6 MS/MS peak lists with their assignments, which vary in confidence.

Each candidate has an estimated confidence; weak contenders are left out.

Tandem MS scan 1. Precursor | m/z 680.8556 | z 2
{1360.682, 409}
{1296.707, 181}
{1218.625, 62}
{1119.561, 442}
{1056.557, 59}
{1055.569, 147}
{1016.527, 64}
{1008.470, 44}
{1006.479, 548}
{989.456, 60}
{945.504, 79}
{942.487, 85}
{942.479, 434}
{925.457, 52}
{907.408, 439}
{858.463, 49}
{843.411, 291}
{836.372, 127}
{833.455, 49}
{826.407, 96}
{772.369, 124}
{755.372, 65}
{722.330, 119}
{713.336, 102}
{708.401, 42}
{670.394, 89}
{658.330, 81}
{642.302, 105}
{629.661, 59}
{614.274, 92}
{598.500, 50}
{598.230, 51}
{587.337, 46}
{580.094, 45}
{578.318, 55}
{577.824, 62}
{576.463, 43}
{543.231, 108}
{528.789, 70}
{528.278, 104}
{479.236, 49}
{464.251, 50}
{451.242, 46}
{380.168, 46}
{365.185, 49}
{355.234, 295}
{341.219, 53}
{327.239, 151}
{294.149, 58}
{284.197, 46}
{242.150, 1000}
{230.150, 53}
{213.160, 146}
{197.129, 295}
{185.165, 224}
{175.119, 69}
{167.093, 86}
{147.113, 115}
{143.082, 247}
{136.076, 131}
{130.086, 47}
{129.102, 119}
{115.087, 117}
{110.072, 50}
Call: AAVIVANH[Carbamidomethyl]YAM[Oxidation]K - moderate, 75%
Fragment annotation: 110.072 [immonium H], 115.087 [a2], 129.102 [y1-H2O], 130.086 [y1-NH3], 136.076 [immonium Y], 143.082 [b2], 147.113 [y1], 185.165 [internal VI-CO], 213.160 [internal VI], 230.150 [y2-CH4SO], 242.150 [b3], 284.197 [internal AVI], 294.149 [y2], 327.239 [a4], 355.234 [b4], 365.185 [y3], 380.168 [internal ANH[Carbamidomethyl]], 464.251 [y4-CH4SO], 479.236 [internal VANH[Carbamidomethyl]], 543.231 [internal ANH[Carbamidomethyl]Y], 658.330 [y5-CH4SO], 722.330 [y5], 772.369 [y6-CH4SO], 836.372 [y6], 843.411 [y7-CH4SO], 907.408 [y7], 942.479 [y8-CH4SO], 989.456 [y8-NH3], 1006.479 [y8], 1055.569 [y9-CH4SO], 1119.561 [y9], 1218.625 [y10]

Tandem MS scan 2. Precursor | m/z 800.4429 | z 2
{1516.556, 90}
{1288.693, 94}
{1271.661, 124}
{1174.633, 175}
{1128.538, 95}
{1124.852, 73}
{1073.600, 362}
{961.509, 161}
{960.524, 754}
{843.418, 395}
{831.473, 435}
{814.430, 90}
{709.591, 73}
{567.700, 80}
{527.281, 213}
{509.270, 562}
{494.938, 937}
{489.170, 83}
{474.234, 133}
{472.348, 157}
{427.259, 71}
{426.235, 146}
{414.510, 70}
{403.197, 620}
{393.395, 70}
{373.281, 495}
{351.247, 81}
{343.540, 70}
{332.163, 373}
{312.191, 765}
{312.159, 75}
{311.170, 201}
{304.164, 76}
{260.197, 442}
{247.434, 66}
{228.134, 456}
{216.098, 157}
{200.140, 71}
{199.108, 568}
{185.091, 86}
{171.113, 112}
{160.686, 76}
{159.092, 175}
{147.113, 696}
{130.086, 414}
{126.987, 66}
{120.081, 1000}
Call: [Formyl]-AVLNTLENNMVLLK - high, 90%
Modified residues: formylation on the N-terminus
Calculated monoisotopic mass: 1598.8702 Da
Mass error: +0.7 ppm
Organism: Trypanosoma brucei
Fragment annotation: 130.086 [y1-NH3], 147.113 [y1], 171.113 [a2], 199.108 [b2], 200.140 [internal LN-CO], 216.098 [internal NT], 228.134 [internal LN], 260.197 [y2], 312.191 [b3], 373.281 [y3], 426.235 [b4], 472.348 [y4], 509.270 [b5-H2O], 527.281 [b5], 831.473 [y7], 960.524 [y8], 1073.600 [y9], 1128.538 [b10], 1174.633 [y10], 1271.661 [y11-NH3], 1288.693 [y11]

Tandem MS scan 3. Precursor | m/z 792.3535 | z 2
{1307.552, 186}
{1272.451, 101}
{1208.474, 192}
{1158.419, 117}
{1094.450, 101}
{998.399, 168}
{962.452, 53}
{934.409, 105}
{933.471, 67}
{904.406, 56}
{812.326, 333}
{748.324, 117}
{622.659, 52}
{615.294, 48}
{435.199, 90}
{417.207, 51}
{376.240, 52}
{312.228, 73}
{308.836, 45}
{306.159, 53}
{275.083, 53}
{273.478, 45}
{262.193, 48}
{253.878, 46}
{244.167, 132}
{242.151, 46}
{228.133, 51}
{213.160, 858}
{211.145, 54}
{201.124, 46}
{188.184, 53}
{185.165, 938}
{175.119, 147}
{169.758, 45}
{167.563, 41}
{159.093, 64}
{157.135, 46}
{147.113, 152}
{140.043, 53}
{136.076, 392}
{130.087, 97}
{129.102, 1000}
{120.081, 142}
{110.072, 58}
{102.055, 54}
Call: IVVNC[Carbamidomethyl]WE[Methyl]M[Oxidation]SEMR - moderate, 75%; else IVVNC[Carbamidomethyl]WEM[Oxidation]SE[Methyl]MR - very low, 10%
The site of the modification is ambiguous.
Fragment annotation under the best match: 102.055 [immonium E], 159.093 [immonium W], 175.119 [y1], 185.165 [a2], 213.160 [b2], 275.083 [internal NC[Carbamidomethyl]], 306.159 [y2], 312.228 [b3], 435.199 [y3], 748.324 [y6-CH4SO], 812.326 [y6], 934.409 [y7-CH4SO], 998.399 [y7], 1208.474 [y9-CH4SO], 1307.552 [y10-CH4SO]

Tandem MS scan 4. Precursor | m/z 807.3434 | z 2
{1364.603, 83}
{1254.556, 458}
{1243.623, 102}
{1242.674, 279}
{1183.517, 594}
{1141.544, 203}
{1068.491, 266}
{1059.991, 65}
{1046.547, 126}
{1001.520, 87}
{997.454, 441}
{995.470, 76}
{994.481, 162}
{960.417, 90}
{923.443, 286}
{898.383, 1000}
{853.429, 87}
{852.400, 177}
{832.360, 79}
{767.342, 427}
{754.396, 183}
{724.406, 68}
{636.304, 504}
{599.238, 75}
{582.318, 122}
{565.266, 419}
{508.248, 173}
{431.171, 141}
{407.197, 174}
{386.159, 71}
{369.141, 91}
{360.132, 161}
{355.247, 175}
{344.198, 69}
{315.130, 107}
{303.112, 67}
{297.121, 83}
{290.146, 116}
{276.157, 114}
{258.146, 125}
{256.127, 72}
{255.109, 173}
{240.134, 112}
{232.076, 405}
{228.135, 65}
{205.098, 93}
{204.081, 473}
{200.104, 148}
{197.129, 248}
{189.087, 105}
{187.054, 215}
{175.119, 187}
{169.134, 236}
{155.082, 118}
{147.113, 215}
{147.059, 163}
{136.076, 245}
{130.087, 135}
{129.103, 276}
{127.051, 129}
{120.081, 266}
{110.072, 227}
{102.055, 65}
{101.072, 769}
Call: GC[Propionamide]QADAVMMAGTMEK - moderate, 75%
Fragment annotation: 101.072 [immonium Q], 102.055 [immonium E], 129.103 [y1-H2O], 130.087 [y1-NH3], 147.113 [y1], 200.104 [internal QA], 204.081 [a2], 232.076 [b2], 258.146 [y2-H2O], 276.157 [y2], 303.112 [internal C[Propionamide]Q], 315.130 [internal QAD], 360.132 [b3], 407.197 [y3], 431.171 [b4], 508.248 [y4], 565.266 [y5], 636.304 [y6], 767.342 [y7], 898.383 [y8], 997.454 [y9], 1068.491 [y10], 1183.517 [y11], 1254.556 [y12], 1364.603 [y13-H2O]

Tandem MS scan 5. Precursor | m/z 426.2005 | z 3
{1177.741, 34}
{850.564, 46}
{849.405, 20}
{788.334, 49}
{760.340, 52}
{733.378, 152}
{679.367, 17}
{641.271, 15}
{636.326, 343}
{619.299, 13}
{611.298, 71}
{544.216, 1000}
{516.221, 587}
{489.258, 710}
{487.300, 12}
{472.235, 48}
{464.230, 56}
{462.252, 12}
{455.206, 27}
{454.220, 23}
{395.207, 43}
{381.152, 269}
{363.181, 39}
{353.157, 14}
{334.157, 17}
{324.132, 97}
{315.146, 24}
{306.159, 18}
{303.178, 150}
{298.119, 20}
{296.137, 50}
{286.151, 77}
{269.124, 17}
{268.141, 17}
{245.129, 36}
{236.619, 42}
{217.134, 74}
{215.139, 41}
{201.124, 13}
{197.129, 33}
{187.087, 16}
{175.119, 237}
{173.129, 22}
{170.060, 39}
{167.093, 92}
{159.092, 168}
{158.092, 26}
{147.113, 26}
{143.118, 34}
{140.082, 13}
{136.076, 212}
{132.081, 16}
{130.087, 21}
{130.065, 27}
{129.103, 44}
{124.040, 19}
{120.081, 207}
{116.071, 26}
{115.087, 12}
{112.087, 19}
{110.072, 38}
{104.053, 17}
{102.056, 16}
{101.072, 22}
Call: H[Carbamidomethyl]EGYPFWQR - low, 40%; else [Carbamidomethyl]-HEGYPFWQR - very low, 30%
The site of the modification is ambiguous.
Fragment annotation under the best match: 101.072 [immonium Q], 102.056 [immonium E], 110.072 [immonium H], 112.087 [immonium R-NH3], 120.081 [immonium F], 136.076 [immonium Y], 158.092 [y1-NH3], 159.092 [immonium W], 167.093 [a1], 175.119 [y1], 236.619 [y3-NH3++], 245.129 [y3++], 286.151 [y2-NH3], 296.137 [a2], 303.178 [y2], 306.159 [internal FW-CO], 315.146 [internal WQ], 324.132 [b2], 334.157 [internal FW], 353.157 [a3], 381.152 [b3], 472.235 [y3-NH3], 489.258 [y3], 516.221 [a4], 544.216 [b4], 619.299 [y4-NH3], 636.326 [y4], 641.271 [b5], 733.378 [y5], 760.340 [a6], 788.334 [b6]

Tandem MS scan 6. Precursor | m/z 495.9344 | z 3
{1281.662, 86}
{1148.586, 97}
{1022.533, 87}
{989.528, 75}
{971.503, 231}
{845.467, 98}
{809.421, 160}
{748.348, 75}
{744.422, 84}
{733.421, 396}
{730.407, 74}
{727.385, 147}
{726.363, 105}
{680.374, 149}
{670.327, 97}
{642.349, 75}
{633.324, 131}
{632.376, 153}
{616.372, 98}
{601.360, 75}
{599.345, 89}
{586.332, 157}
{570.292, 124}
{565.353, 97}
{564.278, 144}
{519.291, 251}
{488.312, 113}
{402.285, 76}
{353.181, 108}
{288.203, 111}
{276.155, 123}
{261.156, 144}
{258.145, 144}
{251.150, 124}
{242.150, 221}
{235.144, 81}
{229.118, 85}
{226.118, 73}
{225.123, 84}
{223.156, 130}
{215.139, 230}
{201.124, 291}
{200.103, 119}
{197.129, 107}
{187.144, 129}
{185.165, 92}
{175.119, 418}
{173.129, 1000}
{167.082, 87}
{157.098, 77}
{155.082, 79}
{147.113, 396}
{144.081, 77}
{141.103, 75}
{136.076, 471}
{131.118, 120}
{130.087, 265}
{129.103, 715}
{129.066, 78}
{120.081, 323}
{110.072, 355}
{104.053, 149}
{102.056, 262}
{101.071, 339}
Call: LQAQEATQQLVEK - very high, 99%
Modified residues: none
Calculated monoisotopic mass: 1484.7835 Da
Mass error: -1.4 ppm
Organism: Trypanosoma brucei
Fragment annotation: 101.071 [immonium Q], 102.056 [immonium E], 129.103 [y1-H2O], 130.087 [y1-NH3], 147.113 [y1], 225.123 [b2-NH3], 242.150 [b2], 258.145 [y2-H2O], 276.155 [y2], 488.312 [y4], 570.292 [b5], 599.345 [y5-NH3], 616.372 [y5], 727.385 [y6-NH3], 744.422 [y6], 845.467 [y7]

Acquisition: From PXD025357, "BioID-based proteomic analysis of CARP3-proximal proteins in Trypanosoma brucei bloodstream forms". Species: Trypanosoma brucei. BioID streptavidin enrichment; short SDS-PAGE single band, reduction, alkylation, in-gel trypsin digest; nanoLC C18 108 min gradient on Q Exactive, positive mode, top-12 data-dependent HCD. The peptides result from digestion with trypsin. These spectra were measured on Q Exactive. Processing: isotope clusters collapsed and converted to charge 1; other peaks left as measured.